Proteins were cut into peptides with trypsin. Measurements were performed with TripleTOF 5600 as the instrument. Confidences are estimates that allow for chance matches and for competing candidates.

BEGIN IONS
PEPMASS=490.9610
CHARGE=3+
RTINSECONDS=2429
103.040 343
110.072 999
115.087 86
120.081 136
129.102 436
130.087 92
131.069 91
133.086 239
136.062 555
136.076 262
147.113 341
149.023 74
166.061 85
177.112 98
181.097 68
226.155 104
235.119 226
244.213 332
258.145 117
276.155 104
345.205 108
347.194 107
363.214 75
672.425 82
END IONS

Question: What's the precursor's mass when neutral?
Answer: The value is 1469.861 Da, the product of (m/z − 1.00728) and 3.

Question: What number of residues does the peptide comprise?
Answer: It has 13 residues.

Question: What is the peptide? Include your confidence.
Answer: KPHPEPLLLVAEK, firm, 99%

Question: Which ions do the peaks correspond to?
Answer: 110.072 = immonium H, 129.102 = y1-H2O, 130.087 = y1-NH3, 147.113 = y1, 226.155 = b2, 235.119 = PH internal, 258.145 = y2-H2O, 276.155 = y2, 345.205 = b3-H2O, 347.194 = y3, 363.214 = b3, 672.425 = y6